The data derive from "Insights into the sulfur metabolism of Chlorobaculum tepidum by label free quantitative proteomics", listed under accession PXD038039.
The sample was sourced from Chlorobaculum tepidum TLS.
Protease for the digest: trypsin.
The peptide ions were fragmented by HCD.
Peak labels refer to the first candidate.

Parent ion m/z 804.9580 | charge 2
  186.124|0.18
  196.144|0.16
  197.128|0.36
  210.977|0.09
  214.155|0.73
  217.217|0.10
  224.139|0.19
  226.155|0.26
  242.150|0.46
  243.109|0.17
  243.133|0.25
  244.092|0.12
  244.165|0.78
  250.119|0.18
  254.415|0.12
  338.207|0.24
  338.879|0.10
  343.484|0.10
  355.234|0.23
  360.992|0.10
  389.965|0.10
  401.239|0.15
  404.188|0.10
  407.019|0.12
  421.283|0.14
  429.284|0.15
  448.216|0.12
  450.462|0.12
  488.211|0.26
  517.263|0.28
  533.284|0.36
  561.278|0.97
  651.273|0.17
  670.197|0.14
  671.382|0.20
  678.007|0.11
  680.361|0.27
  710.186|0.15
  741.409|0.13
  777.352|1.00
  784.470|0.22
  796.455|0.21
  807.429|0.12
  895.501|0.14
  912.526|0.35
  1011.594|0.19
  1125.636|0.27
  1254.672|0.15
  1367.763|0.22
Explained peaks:
  244.165 y2 +PK
  429.284 y4 +GK
  671.382 y6 +NQ
  784.470 y7 +L
  912.526 y8 +Q
  1011.594 y9 +V
  1125.636 y10 +N
  1254.672 y11 +E
  1367.763 y12 +L
  242.150 b2 +QL
  355.234 b3 +L
  226.155 y2-H2O
  895.501 y8-NH3
  224.139 b2-H2O
  338.207 b3-NH3
  680.361 b6-NH3
  807.429 b7-H2O
  214.155 a2
  186.124 internal GK
  243.109 internal NQ
  243.133 internal LE
  244.092 internal EN
Best hit: QLLENVQLNQGKPK
How sure: 0.99
Lower-ranked matches: none
Mods: none
Chemical formula: C70H121N21O22
Precursor error: +1.2 ppm
Backbone bonds with an ion: 9 of 13
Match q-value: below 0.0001
Protein match: Uncharacterized protein (CT1920, Q8KB69)
Position in protein: 158-171
Species: Chlorobaculum tepidum
Residues the ladder does not order: Q1-L2, N9-Q10, G11-K12, P13-K14